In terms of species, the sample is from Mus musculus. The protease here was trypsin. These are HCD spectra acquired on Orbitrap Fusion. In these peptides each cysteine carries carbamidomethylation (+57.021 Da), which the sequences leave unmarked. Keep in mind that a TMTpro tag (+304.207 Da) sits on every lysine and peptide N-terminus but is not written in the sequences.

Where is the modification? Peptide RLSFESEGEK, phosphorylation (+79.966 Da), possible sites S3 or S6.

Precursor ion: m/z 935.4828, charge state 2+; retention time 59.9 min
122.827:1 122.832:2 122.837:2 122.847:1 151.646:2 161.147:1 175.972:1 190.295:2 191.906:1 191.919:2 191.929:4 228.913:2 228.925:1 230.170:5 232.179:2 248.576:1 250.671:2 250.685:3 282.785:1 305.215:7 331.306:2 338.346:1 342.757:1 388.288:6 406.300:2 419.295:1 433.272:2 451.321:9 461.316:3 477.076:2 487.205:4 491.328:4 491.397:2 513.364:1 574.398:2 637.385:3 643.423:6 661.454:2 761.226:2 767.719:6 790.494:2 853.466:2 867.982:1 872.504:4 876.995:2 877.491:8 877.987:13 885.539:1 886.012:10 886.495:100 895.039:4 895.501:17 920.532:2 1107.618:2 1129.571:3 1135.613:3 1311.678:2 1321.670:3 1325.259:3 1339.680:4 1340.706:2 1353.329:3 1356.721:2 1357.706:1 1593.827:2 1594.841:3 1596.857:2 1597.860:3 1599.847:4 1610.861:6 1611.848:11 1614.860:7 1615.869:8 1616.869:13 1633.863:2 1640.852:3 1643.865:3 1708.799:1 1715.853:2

The site is S3, and the peptide is written RLS[+79.9663]FESEGEK. With the modification on S3 there is a fit to y5 at 853.466 and y7 at 1129.571; with it on S6 there is not.

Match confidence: almost certain, 99%
Peak identities: y1 at 451.321; y3 at 637.385; y5 at 853.466; y7 at 1129.571; b1 at 461.316; b2 at 574.398; y9-H3PO4 at 1311.678; b3-H3PO4 at 643.423; b4-H3PO4 at 790.494; b7-H3PO4 at 1135.613; b9-H3PO4 at 1321.670; precursor-H3PO4++ at 886.495; tag ion at 305.215